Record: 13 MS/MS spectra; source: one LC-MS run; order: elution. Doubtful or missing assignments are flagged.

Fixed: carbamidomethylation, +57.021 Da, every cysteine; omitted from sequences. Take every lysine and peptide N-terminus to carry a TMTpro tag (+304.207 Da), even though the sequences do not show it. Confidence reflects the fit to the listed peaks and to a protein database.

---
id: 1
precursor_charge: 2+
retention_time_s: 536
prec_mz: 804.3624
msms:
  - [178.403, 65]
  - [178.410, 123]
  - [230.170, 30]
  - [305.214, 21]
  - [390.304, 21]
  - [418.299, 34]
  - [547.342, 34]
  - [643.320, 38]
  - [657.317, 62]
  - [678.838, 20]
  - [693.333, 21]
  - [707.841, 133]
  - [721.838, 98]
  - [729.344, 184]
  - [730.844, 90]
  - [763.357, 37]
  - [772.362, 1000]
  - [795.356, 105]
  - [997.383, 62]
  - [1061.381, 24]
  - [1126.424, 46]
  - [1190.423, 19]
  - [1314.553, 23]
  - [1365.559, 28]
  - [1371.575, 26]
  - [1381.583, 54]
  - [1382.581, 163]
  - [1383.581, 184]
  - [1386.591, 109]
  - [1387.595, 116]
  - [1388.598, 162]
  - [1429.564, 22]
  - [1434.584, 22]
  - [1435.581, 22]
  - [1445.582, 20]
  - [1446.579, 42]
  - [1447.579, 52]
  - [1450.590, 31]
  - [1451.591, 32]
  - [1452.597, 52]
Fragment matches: none
Plausible peptides: no peptide assigned

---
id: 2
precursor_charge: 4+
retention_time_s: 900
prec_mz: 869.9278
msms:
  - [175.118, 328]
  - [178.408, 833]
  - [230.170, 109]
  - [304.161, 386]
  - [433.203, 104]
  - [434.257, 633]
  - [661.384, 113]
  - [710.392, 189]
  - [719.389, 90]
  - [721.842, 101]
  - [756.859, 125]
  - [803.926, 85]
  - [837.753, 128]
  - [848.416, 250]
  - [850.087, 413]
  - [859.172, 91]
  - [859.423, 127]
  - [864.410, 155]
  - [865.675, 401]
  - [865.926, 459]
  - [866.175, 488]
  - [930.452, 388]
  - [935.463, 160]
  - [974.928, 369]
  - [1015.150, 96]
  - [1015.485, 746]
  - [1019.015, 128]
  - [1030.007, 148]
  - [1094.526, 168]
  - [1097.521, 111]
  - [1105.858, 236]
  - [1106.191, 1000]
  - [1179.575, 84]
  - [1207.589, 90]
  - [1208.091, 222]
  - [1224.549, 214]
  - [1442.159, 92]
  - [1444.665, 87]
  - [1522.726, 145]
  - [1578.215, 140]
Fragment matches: 175.118 y1 +R | 304.161 y2 +E | 433.203 y3 +E | 930.452 y8 | 710.392 y10++ +GK | 1207.589 y22++ | 1015.150 y28+++ | 434.257 b1 +E | 719.389 b4 +PTS | 935.463 b6 +SE | 865.675 prec-NH3++++ | 865.926 prec-NH3++++ isotope | 866.175 prec-NH3++++ 2nd isotope | 1208.091 y22++ isotope
Plausible peptides:
1) EPTSSEQGGLEGSGSAAGEGKPALSEEER with a sodium ion in place of a proton (+21.982 Da) (unlocalised): about even

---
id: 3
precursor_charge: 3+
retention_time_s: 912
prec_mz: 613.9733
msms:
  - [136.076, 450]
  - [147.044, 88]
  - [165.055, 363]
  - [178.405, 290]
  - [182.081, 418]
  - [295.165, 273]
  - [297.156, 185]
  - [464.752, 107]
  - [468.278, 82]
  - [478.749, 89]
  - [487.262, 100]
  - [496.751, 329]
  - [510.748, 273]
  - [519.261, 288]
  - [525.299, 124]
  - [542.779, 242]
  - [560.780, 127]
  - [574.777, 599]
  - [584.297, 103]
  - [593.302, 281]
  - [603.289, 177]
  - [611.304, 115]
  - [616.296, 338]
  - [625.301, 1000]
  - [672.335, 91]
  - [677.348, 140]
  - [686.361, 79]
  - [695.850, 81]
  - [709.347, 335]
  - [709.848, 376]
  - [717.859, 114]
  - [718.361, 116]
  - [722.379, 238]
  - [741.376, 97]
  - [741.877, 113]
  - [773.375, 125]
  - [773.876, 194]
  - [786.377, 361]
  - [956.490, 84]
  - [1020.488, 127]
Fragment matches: 182.081 y1 +Y | 295.165 y2 +L | 468.278 b1 +Y | 525.299 b2 +G | 672.335 b3 +M[Oxidation] | 786.377 b4 +N | 1020.488 b6 +PH | 510.748 b6++ | 574.777 b7++ +Q | 625.301 b8++ +T | 709.347 b10++ +PA | 773.375 b11++ +Q | 519.261 y9-NH3++ | 722.379 b4-CH4SO | 956.490 b6-CH4SO | 616.296 b8-H2O++ | 297.156 internal-PAQ | 136.076 Imm-Y | 709.848 b10++ isotope | 773.876 b11++ isotope
Plausible peptides:
1) YGM[Oxidation]NPHQTPAQLY: almost certain
Molecular formula: C76[13C]7H123N19[15N]2O24S
Precursor mass error: +1.9 ppm
Matched intensity: 65%
Bonds covered: 10 of 12
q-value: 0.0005
Protein: Bifunctional purine biosynthesis protein ATIC (ATIC, P31939)
Taxon: Homo sapiens
Order not fixed by the main ion series: P5-H6, P9-A10

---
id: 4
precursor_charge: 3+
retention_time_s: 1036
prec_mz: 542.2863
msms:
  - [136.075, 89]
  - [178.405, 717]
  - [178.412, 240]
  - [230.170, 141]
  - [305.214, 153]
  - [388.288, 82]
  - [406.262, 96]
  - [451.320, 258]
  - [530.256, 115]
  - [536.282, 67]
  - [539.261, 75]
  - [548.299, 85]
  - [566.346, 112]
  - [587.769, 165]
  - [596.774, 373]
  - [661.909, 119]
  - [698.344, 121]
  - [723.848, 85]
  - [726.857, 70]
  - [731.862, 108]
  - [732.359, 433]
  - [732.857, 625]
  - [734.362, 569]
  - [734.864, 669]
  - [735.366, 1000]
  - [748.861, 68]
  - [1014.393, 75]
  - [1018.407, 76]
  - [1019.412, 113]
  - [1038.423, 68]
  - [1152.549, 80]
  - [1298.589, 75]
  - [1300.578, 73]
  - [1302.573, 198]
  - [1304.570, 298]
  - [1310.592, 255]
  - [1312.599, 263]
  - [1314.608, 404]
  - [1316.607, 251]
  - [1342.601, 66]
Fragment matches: 451.320 y1 +K | 566.346 y2 +D | 406.262 b1 +T | 536.282 prec-H2O+++ | 305.214 tag ion
Plausible peptides:
1) TVWSSGDDK plus a sodium ion in place of a proton (+21.982 Da), site not determined: about even

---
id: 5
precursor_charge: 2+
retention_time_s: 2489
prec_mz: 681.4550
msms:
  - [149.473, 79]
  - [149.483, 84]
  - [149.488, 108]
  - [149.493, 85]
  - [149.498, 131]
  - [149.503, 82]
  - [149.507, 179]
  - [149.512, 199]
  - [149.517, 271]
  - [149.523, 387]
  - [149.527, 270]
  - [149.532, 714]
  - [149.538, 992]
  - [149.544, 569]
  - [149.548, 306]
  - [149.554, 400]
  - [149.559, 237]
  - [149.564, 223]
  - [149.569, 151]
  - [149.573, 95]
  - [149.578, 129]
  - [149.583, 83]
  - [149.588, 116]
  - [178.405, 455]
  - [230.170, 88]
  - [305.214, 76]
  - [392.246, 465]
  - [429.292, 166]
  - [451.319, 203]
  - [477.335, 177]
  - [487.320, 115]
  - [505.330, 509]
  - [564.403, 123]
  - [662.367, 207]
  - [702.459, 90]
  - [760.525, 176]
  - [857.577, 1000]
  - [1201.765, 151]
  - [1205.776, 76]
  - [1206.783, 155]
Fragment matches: 451.319 y1 +K | 564.403 y2 +L | 760.525 y4 +PV | 857.577 y5 +P | 429.292 y5++ | 392.246 b1 +S | 505.330 b2 +I | 487.320 b2-H2O | 477.335 a2 | 305.214 tag ion
Plausible peptides:
1) SIPPVLK: more likely than not
2) SLPPVIK: less likely
Mass alone cannot separate the I and L versions.

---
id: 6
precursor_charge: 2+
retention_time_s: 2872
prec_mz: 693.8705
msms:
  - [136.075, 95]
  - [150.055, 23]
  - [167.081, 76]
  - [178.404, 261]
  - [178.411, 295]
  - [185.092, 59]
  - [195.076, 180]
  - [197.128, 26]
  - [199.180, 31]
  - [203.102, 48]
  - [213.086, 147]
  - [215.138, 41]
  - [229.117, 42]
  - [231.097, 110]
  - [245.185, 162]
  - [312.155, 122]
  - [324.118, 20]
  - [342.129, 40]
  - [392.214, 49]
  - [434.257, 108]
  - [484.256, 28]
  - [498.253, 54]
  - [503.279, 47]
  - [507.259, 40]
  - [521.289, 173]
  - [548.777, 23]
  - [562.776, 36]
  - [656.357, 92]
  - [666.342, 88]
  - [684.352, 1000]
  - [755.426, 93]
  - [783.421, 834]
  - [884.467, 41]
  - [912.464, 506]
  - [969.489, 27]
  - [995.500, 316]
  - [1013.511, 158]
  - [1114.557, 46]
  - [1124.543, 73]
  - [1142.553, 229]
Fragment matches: 245.185 y2 +LI | 434.257 b1 +E | 521.289 b2 +S | 684.352 b3 +Y | 783.421 b4 +V | 912.464 b5 +E | 1013.511 b6 +T | 1142.553 b7 +E | 503.279 b2-H2O | 666.342 b3-H2O | 995.500 b6-H2O | 1124.543 b7-H2O | 656.357 a3 | 755.426 a4 | 884.467 a5 | 1114.557 a7 | 203.102 internal-ET-CO | 213.086 internal-ET-H2O | 229.117 internal-VE | 231.097 internal-ET | 136.075 Imm-Y
Plausible peptides:
1) ESYVETELI: almost certain
Molecular formula: C56[13C]7H100N10[15N]2O22
Precursor mass error: +1.0 ppm
Matched intensity: 76%
Bonds covered: 7 of 8
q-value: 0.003
Protein: Clathrin heavy chain 1 (CLTC, Q00610)
Taxon: Homo sapiens
Order not fixed by the main ion series: none

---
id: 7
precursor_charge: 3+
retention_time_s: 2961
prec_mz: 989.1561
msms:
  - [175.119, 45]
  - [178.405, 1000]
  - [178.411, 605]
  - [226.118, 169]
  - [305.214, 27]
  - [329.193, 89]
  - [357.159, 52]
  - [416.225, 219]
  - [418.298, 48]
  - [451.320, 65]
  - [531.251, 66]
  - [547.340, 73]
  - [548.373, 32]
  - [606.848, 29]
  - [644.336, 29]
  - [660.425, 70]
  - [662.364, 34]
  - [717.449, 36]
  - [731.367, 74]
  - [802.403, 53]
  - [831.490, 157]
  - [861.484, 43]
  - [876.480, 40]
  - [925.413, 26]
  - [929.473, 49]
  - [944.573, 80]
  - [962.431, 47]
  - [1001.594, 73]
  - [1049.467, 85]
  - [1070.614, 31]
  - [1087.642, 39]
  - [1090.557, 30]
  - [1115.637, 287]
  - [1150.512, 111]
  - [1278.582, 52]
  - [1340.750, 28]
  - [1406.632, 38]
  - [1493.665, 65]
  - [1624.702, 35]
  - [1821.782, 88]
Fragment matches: 175.119 y1 +R | 329.193 y3 +PG | 416.225 y4 +S | 531.251 y5 +D | 644.336 y6 +L | 731.367 y7 +S | 802.403 y8 +A | 962.431 y9 +C | 1049.467 y10 +S | 1150.512 y11 +T | 1278.582 y12 +Q | 1406.632 y13 +Q | 1493.665 y14 +S | 1624.702 y15 +M | 925.413 y17++ +PQ | 418.298 b1 +L | 547.340 b2 +E | 660.425 b3 +L | 717.449 b4 +G | 831.490 b5 +N | 944.573 b6 +L | 1001.594 b7 +G | 1115.637 b8 +N | 1340.750 b10 +PQ | 1087.642 a8 | 226.118 internal-PQ | 357.159 internal-PQM | 305.214 tag ion
Plausible peptides:
1) LELGNLGNPQMSQQTSCASLDSPGR as its M+1 isotope: almost certain
Molecular formula: C115[13C]7H203N35[15N]2O44S2
Matched intensity: 51%
Bonds covered: 22 of 24
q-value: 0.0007
Protein: Origin recognition complex subunit 1 (ORC1, Q13415)
Taxon: Homo sapiens
Order not fixed by the main ion series: P9-Q10, P23-G24

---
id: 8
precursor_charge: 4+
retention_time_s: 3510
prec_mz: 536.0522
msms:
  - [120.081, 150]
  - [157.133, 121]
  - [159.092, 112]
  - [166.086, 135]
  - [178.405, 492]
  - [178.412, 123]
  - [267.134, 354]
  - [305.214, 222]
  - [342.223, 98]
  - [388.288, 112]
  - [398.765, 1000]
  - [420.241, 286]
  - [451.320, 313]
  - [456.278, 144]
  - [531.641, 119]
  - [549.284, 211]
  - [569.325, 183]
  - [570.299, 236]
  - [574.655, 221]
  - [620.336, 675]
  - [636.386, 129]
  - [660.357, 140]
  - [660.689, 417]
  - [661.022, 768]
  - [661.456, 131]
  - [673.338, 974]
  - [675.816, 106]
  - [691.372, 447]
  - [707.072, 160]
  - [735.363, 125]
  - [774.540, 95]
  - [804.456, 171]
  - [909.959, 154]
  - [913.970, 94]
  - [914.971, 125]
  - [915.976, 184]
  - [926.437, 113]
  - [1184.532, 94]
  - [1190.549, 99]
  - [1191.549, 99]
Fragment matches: 451.320 y1 +K | 661.456 y3 +PI | 774.540 y4 +L | 456.278 y5++ +D[Cation:Na] | 569.325 y7++ +PE | 531.641 y10+++ +WLR | 574.655 y11+++ +E | 420.241 b1 +D | 549.284 b2 +E | 735.363 b3 +W | 675.816 b8-NH3++ | 159.092 Imm-W | 305.214 tag ion
Plausible peptides:
1) DEWLRPEDLPIK and a sodium ion in place of a proton (+21.982 Da), position not fixed by the fragments: highly likely
Protein: Serine--tRNA ligase, cytoplasmic (SARS1, P49591)
Taxon: Homo sapiens

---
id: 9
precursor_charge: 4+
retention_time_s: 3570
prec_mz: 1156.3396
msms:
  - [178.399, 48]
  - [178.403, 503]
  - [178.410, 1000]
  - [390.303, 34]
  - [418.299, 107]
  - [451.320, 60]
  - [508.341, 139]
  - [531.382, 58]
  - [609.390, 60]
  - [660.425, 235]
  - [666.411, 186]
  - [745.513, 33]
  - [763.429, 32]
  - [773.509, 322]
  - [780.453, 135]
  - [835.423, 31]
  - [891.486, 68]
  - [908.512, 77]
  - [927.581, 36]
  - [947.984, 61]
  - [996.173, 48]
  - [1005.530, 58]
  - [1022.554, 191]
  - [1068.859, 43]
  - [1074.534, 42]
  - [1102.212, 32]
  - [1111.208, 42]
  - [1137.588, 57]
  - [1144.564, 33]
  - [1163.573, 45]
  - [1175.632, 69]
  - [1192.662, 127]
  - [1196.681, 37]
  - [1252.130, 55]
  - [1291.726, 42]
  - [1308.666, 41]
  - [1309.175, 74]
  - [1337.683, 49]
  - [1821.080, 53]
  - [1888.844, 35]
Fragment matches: 451.320 y1 +K | 508.341 y2 +G | 609.390 y3 +T | 666.411 y4 +G | 780.453 y5 +N | 908.512 y6 +Q | 1022.554 y7 +N | 1192.662 y9 +GI | 1291.726 y10 +V | 418.299 b1 +I | 531.382 b2 +L | 660.425 b3 +E | 773.509 b4 +I | 927.581 b6 +PG | 1196.681 b9 +PGD | 947.984 b15++ | 1252.130 b20++ | 1308.666 b21++ +L | 763.429 y5-NH3 | 891.486 y6-NH3 | 1005.530 y7-NH3 | 1175.632 y9-NH3 | 390.303 a1 | 745.513 a4 | 1309.175 b21++ isotope
Plausible peptides:
1) ILEIPGPGDNQHFGDLHQTELGPSGAGCQVGINQNGTGK as its M+1 isotope: highly likely
Molecular formula: C186[13C]14H316N54[15N]4O65S
Matched intensity: 53%
Bonds covered: 18 of 38
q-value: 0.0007
Protein: Enhancer of mRNA-decapping protein 3 (EDC3, Q96F86)
Taxon: Homo sapiens
Order not fixed by the main ion series: P5-G6, P7-D9, N10-D15, L16-E20, G22-Q29, G31-I32

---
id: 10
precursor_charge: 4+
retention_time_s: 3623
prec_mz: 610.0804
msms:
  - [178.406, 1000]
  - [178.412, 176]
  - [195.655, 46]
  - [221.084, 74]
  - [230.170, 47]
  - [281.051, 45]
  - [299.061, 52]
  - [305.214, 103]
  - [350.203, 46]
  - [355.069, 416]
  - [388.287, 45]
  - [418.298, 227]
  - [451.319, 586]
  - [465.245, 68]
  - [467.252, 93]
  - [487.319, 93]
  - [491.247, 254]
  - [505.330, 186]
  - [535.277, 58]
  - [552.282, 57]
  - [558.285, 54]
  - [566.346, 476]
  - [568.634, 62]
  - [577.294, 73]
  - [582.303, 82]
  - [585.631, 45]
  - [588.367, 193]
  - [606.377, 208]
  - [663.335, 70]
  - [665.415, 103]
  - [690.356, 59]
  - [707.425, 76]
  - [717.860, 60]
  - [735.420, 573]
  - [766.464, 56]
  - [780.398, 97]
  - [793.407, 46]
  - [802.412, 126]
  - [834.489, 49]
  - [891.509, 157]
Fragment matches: 451.319 y1 +K | 566.346 y2 +D | 665.415 y3 +V | 766.464 y4 +T | 802.412 y12++ | 418.298 b1 +I | 505.330 b2 +S | 606.377 b3 +T | 735.420 b4 +E | 834.489 b5 +V | 891.509 b6 +G | 793.407 y12-H2O++ | 487.319 b2-H2O | 588.367 b3-H2O | 707.425 a4 | 305.214 tag ion
Plausible peptides:
1) ISTEVGITNVDLSTVDK, carrying a calcium ion in place of two protons (+37.947 Da) at an undetermined site: highly likely
Protein: Dolichyl-diphosphooligosaccharide--protein glycosyltransferase subunit 2 (RPN2, P04844)
Taxon: Homo sapiens

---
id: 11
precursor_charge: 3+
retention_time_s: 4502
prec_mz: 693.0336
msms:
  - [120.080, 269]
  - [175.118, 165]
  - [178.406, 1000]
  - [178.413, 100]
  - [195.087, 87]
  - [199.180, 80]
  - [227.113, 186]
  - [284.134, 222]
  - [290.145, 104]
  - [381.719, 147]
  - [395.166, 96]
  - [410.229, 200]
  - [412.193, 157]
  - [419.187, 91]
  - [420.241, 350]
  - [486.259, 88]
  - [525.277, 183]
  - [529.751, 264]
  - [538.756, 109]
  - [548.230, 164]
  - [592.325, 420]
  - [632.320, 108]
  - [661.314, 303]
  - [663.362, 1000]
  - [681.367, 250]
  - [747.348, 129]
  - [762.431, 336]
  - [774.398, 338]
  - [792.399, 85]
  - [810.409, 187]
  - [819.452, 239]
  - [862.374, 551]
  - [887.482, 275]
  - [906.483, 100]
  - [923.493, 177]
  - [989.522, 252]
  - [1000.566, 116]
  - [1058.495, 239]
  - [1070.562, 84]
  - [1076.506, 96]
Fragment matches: 175.118 y1 +R | 290.145 y2 +D | 419.187 y3 +E | 548.230 y4 +E | 661.314 y5 +L | 774.398 y6 +I | 887.482 y7 +L | 1000.566 y8 +L | 420.241 b1 +D | 632.320 b3 +PD | 747.348 b4 +D | 862.374 b5 +D | 1076.506 b7 +LT | 1058.495 b7-H2O
Plausible peptides:
1) DPDDDLTLLILEEDR as its M+1 isotope: highly likely
Molecular formula: C83[13C]7H147N19[15N]2O34
Matched intensity: 32%
Bonds covered: 12 of 14
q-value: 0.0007
Protein: Telomerase-binding protein EST1A (SMG6, Q86US8)
Taxon: Homo sapiens
Order not fixed by the main ion series: P2-D3, L6-T7

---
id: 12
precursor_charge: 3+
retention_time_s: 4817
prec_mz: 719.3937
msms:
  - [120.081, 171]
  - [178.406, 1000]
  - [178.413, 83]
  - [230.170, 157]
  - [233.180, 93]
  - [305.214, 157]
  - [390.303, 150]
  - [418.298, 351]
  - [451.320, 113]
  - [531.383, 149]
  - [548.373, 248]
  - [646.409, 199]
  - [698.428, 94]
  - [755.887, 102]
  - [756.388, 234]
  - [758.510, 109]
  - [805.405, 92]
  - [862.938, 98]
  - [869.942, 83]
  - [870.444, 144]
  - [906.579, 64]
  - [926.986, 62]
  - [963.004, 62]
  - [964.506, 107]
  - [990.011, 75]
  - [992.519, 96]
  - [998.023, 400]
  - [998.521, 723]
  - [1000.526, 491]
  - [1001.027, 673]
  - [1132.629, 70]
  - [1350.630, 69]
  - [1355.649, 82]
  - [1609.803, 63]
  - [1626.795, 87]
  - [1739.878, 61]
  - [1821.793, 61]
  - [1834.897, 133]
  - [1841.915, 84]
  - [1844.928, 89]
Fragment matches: none
Plausible peptides: unassigned

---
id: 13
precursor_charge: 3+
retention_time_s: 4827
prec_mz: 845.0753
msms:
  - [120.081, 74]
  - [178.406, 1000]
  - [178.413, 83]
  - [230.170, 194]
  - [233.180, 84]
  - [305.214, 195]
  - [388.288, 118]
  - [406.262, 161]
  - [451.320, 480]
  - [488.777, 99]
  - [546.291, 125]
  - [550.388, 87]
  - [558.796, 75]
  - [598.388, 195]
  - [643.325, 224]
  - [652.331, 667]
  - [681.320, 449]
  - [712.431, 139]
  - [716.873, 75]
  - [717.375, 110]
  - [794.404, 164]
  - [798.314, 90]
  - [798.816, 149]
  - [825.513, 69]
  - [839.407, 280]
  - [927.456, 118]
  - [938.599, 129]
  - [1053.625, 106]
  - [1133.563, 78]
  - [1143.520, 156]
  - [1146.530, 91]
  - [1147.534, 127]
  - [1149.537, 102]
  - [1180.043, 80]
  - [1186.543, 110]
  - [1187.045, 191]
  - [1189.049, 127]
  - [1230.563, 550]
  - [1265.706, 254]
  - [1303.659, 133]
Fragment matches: 451.320 y1 +K | 598.388 y2 +F | 712.431 y3 +N | 825.513 y4 +L | 938.599 y5 +L | 546.291 y6++ +D[Cation:Ca] | 1303.659 y8 +PD | 652.331 y8++ | 406.262 b1 +T | 681.320 b3 +CD | 794.404 b4 +I | 1230.563 b8 | 643.325 y8-H2O++ | 839.407 prec-NH3+++ | 120.081 Imm-F | 305.214 tag ion
Plausible peptides:
1) TCDISFSDPDDLLNFK + a calcium ion in place of two protons (+37.947 Da) (site open): highly likely
Protein: NEDD8-conjugating enzyme Ubc12 (UBE2M, P61081)
Taxon: Homo sapiens

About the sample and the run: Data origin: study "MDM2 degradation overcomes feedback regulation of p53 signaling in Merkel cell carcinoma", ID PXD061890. Species: Homo sapiens. The protease used was trypsin. The measurements used Orbitrap Fusion Lumos as the mass spectrometer and HCD for fragmentation.